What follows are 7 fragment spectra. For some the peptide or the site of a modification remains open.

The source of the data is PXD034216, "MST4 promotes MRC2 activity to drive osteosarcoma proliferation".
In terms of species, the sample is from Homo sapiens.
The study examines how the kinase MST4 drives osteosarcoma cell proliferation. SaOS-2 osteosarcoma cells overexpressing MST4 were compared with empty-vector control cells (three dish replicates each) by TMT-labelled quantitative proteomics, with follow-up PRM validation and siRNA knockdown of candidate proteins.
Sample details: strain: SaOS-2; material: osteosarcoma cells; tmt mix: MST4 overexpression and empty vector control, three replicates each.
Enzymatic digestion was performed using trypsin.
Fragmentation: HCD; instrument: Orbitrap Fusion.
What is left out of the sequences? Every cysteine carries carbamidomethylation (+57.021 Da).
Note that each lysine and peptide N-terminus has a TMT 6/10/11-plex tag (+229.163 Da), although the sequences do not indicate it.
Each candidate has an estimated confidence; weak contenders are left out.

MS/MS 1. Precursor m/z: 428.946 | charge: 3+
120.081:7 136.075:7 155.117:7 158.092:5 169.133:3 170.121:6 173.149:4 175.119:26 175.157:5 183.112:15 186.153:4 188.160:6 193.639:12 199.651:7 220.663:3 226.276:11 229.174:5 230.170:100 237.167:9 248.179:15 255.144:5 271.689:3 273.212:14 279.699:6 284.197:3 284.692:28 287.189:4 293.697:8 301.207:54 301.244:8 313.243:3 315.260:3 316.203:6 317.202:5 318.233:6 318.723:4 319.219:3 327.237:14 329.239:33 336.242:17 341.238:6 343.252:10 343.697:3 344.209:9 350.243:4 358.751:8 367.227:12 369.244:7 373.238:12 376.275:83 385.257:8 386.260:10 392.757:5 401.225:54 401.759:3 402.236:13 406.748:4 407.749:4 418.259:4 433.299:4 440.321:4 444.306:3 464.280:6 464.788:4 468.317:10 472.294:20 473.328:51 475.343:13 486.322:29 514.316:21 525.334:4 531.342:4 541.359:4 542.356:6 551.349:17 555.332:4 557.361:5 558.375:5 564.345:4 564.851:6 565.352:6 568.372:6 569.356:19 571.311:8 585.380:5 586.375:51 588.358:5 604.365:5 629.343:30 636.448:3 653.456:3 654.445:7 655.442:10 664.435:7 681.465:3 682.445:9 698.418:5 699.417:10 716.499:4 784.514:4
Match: RVT[Dehydrated]IMPK
Reliability: probable
Explained intensity: 29% | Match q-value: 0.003
Assignments:
- 230.170: cleaved tag
- 376.275: y1
- 473.328: y2
- 284.692: b3(2+)
- 551.349: b3-17
- 193.639: b1(2+)
- 468.317: b2-17
- 237.167: y2(2+)
- 664.435: b4-17
- 341.238: b4(2+)
- 568.372: b3
- 604.365: y3
- 406.748: b5(2+)
- 681.465: b4

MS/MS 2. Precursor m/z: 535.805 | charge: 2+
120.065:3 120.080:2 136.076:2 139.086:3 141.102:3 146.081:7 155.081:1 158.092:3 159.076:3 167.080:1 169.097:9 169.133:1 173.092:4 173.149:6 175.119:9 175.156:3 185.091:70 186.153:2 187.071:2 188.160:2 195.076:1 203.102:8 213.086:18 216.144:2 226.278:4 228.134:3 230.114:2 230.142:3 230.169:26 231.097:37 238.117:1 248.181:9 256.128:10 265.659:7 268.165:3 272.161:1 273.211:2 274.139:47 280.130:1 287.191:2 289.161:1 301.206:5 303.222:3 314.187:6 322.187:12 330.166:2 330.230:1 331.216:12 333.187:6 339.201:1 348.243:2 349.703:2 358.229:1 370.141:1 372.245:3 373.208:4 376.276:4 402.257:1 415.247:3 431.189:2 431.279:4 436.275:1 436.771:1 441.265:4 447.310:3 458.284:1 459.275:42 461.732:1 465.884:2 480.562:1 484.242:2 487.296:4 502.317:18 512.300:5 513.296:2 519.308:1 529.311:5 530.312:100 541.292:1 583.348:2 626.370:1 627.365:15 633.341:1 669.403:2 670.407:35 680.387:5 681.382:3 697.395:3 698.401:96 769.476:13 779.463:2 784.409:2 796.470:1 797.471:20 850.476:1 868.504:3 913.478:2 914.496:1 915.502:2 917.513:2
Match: TQAPAVAT[Dehydrated]T
Reliability: favoured
Alternative assignments: TQAPAVATT[Dehydrated] (outside chance)
Same sequence; the site is what is uncertain.
Assignments (best match):
- 530.312: b3
- 698.401: b5
- 185.091: y2-18
- 274.139: y3
- 459.275: b2
- 670.407: a5
- 230.169: cleaved tag
- 797.471: b6
- 502.317: a3
- 627.365: b4
- 769.476: a6
- 331.216: b1
- 256.128: y3-18
- 169.097: int AP
- 203.102: y2
- 680.387: b5-18
- 512.300: b3-18
- 441.265: b2-18
- 431.279: a2
- 373.208: y4
- 303.222: a1
- 141.102: int AP-28
- 268.165: int PAV
- 868.504: b7
- 681.382: b5-17
- 120.065: y1
- 779.463: b6-18
- 541.292: y6
- 155.081: int AT[Dehydrated]
- 339.201: int APAV

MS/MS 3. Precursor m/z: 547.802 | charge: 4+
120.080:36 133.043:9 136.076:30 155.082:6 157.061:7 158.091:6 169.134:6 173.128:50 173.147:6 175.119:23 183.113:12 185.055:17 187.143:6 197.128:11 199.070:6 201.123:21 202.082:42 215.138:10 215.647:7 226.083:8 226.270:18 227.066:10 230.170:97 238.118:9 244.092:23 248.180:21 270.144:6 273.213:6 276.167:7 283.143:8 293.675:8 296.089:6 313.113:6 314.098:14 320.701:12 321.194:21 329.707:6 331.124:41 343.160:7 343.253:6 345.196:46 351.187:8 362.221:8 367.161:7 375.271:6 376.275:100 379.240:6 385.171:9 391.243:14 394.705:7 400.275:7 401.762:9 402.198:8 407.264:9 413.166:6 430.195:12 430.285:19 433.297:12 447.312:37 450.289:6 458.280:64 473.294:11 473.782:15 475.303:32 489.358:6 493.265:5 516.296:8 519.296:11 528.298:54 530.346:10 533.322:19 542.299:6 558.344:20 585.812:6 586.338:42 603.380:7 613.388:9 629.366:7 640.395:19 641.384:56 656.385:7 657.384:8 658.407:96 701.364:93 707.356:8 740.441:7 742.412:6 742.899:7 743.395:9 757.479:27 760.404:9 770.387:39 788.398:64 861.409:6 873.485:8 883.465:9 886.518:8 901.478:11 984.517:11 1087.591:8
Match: DIQDSLTVSNEVQT[Dehydrated]AK
Reliability: probable
Explained intensity: 66% | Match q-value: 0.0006
Assignments:
- 376.275: y1
- 230.170: cleaved tag
- 658.407: y4
- 701.364: b4
- 458.280: b2
- 788.398: b5
- 641.384: y4-17
- 173.128: int SL-28
- 345.196: b1
- 202.082: int SN
- 586.338: b3
- 331.124: int QDS
- 770.387: b5-18
- 447.312: y2
- 757.479: y5
- 244.092: int QD
- 321.194: y4-17(2+)
- 201.123: int SL
- 558.344: a3
- 430.285: a2
- 640.395: y4-18
- 320.701: y4-18(2+)
- 430.195: int VSNE
- 183.113: int SL-18
- 197.128: int LT-18
- 901.478: b6
- 984.517: b7-18
- 530.346: y3
- 215.138: int LT
- 883.465: b6-18
- 760.404: a5
- 873.485: a6
- 1087.591: y8
- 402.198: int TVSN
- 886.518: y6
- 215.647: y2-17(2+)
- 343.160: int NEV
- 740.441: y5-17
- 329.707: y4(2+)
- 313.113: int QDS-18
- 155.082: int T[Dehydrated]A
- 187.143: int LT-28
- 379.240: y5(2+)

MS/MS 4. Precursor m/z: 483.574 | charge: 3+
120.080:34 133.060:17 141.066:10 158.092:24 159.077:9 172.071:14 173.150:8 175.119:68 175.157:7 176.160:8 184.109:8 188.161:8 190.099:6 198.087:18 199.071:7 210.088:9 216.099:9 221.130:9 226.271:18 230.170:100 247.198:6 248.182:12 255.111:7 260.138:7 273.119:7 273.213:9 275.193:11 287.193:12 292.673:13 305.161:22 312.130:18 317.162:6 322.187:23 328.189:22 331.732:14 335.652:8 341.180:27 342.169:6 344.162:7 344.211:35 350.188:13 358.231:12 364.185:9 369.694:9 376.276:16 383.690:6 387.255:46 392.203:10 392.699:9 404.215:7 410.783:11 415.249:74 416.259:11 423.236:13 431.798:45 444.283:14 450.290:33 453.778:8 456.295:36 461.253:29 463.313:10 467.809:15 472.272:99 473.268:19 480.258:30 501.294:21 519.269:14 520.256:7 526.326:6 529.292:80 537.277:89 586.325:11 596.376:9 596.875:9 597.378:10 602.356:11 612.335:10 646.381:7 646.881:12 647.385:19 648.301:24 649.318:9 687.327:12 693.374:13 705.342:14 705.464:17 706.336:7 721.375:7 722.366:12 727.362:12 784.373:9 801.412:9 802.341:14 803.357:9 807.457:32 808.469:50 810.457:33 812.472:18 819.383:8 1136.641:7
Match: GGAGGTD[Dehydrated]GQGGTFR
Reliability: uncertain
Alternative assignments: GGAGGT[Dehydrated]DGQGGTFR (outside chance)
Same sequence; the site is what is uncertain.
Assignments (best match):
- 230.170: cleaved tag
- 472.272: b4
- 537.277: y5
- 529.292: b5
- 415.249: b3
- 175.119: y1
- 387.255: a3
- 344.211: b2
- 120.080: imm(F)
- 480.258: y4
- 158.092: y1-17
- 648.301: y6-17
- 322.187: y2
- 305.161: y2-17
- 501.294: a5
- 198.087: int GGT-18
- 519.269: y5-18
- 705.342: y7-17
- 802.341: y8-17
- 423.236: y3
- 727.362: b7
- 287.193: b1
- 722.366: y7
- 141.066: int GT-18
- 612.335: b6-18
- 216.099: int GGT
- 784.373: b8
- 159.077: int GT
- 819.383: y8
- 520.256: y5-17
- 260.138: y5-18(2+)
- 199.071: int TD[Dehydrated]

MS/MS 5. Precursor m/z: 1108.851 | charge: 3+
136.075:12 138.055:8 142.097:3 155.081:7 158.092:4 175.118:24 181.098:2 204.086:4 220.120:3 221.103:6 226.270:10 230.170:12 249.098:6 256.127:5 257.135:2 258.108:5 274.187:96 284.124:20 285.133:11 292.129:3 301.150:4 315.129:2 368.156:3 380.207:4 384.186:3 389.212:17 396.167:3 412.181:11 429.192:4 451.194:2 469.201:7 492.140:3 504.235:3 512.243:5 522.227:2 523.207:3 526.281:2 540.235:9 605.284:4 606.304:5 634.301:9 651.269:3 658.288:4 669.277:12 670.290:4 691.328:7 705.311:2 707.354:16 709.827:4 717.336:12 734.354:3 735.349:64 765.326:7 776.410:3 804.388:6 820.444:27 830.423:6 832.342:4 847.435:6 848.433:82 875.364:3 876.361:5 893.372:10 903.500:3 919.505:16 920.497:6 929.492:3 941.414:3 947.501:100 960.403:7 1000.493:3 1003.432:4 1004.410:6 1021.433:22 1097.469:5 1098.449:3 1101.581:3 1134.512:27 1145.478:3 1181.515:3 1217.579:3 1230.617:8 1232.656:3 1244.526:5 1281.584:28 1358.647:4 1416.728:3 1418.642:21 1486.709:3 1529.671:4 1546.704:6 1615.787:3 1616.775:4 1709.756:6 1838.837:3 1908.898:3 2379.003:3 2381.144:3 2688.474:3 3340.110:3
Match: YDGS[Dehydrated]TIVPGEQGAEYQHFIQQCTDDVR
Reliability: uncertain
Alternative assignments: YDGST[Dehydrated]IVPGEQGAEYQHFIQQCTDDVR (outside chance); YD[Dehydrated]GSTIVPGEQGAEYQHFIQQCTDDVR (outside chance)
Same sequence; the site is what is uncertain.
Assignments (best match):
- 947.501: b7
- 274.187: y2
- 848.433: b6
- 735.349: b5
- 1281.584: y10
- 1134.512: y9
- 175.118: y1
- 1021.433: y8
- 1418.642: y11
- 284.124: int PGE
- 389.212: y3
- 707.354: a5
- 919.505: a7
- 136.075: imm(Y)
- 230.170: cleaved tag
- 717.336: b5-18
- 412.181: int PGEQ
- 285.133: int HF
- 893.372: y7
- 634.301: b4
- 540.235: int PGEQGA
- 1230.617: b10
- 155.081: int PG
- 765.326: y6
- 469.201: int PGEQG
- 830.423: b6-18
- 1004.410: y8-17
- 1546.704: y12
- 1709.756: y13
- 606.304: a4
- 876.361: y7-17
- 258.108: int EQ
- 709.827: y11(2+)
- 1529.671: y12-17
- 158.092: y1-17
- 605.284: y5
- 1003.432: y8-18
- 292.129: int YQ
- 504.235: y4
- 1486.709: b13
- 1101.581: b9
- 1615.787: b14
- 875.364: y7-18
- 929.492: b7-18
- 492.140: int CTDD
- 315.129: int GEQ

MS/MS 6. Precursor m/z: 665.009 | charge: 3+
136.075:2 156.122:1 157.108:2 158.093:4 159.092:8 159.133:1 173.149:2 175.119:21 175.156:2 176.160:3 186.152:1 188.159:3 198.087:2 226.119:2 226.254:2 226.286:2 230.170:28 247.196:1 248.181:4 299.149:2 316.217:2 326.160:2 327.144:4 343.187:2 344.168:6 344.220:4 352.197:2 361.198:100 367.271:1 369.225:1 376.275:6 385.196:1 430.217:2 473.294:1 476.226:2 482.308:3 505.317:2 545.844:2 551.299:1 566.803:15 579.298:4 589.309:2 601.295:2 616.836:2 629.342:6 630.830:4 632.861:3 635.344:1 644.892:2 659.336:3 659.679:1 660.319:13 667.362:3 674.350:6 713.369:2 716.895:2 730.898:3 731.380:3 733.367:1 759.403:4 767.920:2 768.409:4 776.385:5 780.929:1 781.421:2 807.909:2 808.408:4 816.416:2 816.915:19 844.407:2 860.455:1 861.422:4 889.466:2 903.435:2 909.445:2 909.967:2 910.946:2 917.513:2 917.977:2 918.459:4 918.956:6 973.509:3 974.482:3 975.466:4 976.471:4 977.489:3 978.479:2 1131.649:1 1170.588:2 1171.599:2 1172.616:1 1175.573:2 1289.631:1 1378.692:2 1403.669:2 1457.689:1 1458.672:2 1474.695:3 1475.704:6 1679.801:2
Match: NNSDKDQSLGN[Deamidated]WR
Reliability: secure
Explained intensity: 61% | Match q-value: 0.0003
Assignments:
- 361.198: y2
- 230.170: cleaved tag
- 175.119: y1
- 816.915: b11(2+)
- 566.803: b6(2+)
- 660.319: b4
- 159.092: imm(W)
- 344.168: y2-17
- 674.350: b8(2+)
- 861.422: y7
- 759.403: b10(2+)
- 158.093: y1-17
- 344.220: b1
- 630.830: b7(2+)
- 808.408: b11-17(2+)
- 730.898: b9(2+)
- 667.362: y9(2+)
- 659.336: p-17(3+)
- 909.967: b12(2+)
- 476.226: y3
- 844.407: y7-17
- 343.187: y2-18
- 816.416: y12-18(2+)
- 807.909: b11-18(2+)
- 316.217: a1
- 157.108: y1-18
- 733.367: y6
- 473.294: int DK

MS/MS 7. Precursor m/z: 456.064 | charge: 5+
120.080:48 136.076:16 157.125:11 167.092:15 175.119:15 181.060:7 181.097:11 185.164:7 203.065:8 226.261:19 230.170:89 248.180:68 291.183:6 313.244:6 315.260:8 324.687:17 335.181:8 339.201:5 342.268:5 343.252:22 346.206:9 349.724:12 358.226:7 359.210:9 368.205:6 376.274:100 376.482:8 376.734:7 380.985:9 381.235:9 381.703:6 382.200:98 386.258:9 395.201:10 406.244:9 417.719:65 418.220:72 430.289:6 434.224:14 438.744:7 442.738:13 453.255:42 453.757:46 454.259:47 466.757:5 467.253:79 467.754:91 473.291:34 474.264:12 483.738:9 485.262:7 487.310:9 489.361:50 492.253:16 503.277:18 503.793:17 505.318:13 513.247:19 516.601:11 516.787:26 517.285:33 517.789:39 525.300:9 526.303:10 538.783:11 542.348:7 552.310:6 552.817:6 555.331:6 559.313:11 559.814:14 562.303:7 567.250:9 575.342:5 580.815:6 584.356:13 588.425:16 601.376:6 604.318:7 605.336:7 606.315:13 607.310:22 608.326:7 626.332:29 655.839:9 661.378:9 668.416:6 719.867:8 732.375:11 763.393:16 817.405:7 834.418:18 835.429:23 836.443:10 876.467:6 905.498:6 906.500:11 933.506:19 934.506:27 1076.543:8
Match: D[Dehydrated]GELHIAEHPAGHLVLK
Reliability: uncertain
Alternative assignments: DGE[Dehydrated]LHIAEHPAGHLVLK (uncertain)
Same sequence; the site is what is uncertain.
Assignments (best match):
- 376.274: y1
- 382.200: b5(2+)
- 230.170: cleaved tag
- 489.361: y2
- 626.332: b4
- 607.310: b9(2+)
- 513.247: b3
- 588.425: y3
- 763.393: b5
- 474.264: b7(2+)
- 538.783: b8(2+)
- 655.839: b10(2+)
- 719.867: b12(2+)
- 1076.543: b8
- 485.262: a3
- 608.326: b4-18
- 438.744: b6(2+)
- 876.467: b6